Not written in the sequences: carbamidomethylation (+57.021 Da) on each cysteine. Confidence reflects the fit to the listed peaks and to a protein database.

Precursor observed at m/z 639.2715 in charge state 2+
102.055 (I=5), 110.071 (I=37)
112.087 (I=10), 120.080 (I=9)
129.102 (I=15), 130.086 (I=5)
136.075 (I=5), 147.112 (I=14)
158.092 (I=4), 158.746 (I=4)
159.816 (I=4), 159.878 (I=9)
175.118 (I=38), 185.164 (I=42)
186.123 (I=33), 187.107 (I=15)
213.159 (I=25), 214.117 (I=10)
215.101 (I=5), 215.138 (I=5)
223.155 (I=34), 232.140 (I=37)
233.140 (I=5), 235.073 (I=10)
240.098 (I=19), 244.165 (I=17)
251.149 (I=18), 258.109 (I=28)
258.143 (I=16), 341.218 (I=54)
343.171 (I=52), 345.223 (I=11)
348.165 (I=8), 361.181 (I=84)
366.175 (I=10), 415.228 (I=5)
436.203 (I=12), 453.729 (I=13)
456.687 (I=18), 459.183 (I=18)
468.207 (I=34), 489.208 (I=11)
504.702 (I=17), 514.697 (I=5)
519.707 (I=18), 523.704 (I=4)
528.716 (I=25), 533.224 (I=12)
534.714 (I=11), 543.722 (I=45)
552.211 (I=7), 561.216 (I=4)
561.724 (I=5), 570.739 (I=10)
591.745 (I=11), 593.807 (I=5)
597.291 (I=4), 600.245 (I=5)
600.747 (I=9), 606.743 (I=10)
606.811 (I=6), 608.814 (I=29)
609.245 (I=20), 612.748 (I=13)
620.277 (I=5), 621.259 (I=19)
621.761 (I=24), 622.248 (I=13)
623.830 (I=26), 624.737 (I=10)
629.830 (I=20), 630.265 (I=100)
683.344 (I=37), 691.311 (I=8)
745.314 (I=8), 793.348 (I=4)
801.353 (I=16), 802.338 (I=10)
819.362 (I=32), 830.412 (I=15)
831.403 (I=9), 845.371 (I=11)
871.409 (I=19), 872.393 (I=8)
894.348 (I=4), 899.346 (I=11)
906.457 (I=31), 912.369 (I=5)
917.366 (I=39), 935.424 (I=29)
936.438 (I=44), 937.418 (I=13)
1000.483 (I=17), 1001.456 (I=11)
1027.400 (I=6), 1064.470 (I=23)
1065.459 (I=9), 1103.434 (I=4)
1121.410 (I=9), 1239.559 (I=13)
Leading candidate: HIDLVEGDEGR plus a calcium ion in place of two protons (+37.947 Da), site not determined (90%)
Protein match: Hexokinase-1 (Hk1, P17710)
Species: Mus musculus
Peaks accounted for: [(102.06, "imm(E)"), (110.07, "imm(H)"), (112.09, "imm(R-NH3)"), (158.09, "y1-NH3"), (175.12, "y1"), (223.16, "a2"), (232.14, "y2"), (233.14, "b2-H2O"), (251.15, "b2"), (258.11, "y5-H2O++"), (343.17, "y3-H2O"), (348.17, "b3-H2O"), (361.18, "y3"), (366.18, "b3"), (456.69, "y8++"), (459.18, "b8++"), (514.70, "b9-H2O++"), (523.70, "b9++"), (533.22, "y5"), (552.21, "b10++"), (570.74, "y10++"), (630.27, "p-H2O++"), (745.31, "b6"), (802.34, "b7"), (894.35, "y8-H2O"), (899.35, "b8-H2O"), (912.37, "y8"), (917.37, "b8"), (1027.40, "y9"), (1103.43, "b10")]

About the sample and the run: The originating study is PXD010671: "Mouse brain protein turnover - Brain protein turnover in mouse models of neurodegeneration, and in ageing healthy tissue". Source species: Mus musculus. Sample conditions: medium: heavy lysine (13C6-lysine) diet. Proteolytic enzyme: trypsin. Fragmentation: HCD; instrument: Q Exactive.